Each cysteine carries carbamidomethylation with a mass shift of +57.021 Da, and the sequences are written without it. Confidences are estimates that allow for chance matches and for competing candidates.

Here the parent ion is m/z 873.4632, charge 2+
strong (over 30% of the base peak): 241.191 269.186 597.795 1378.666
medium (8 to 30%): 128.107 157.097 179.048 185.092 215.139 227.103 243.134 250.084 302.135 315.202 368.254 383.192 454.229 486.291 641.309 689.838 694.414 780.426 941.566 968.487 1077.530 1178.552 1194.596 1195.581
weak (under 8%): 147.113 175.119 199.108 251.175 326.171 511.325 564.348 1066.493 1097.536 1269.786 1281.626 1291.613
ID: [Acetyl]-LLVPSPEGMSEIYLR [0.99]
Modified residues: acetylation on the N-terminus
Elemental formula: C79H128N18O24S
Calculated mass: 1744.9070 Da
Precursor mass error: +2.8 ppm
Matched intensity: 67%
Bonds covered: 9 of 14
From protein: Fermitin family homolog 3 (FERMT3, Q86UX7)
Location: 424-438
Measured neutral mass: 1744.912 Da
Fragment annotation: {"a1": 128.107, "int PS-CO": 157.097, "y1": 175.119, "int PS": 185.092, "int PE-CO": 199.108, "int EI-CO": 215.139, "int PE": 227.103, "a2": 241.191, "int EI": 243.134, "b2-H2O": 251.175, "b2": 269.186, "b3": 368.254, "y4": 564.348, "y10(2+)": 597.795, "y11(2+)": 641.309, "y12(2+)": 689.838, "y6": 780.426, "y8": 968.487, "y9": 1097.536, "y11": 1281.626, "y12": 1378.666}

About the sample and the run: Origin (species): Homo sapiens. Digest: trypsin. MS/MS fragmentation: HCD.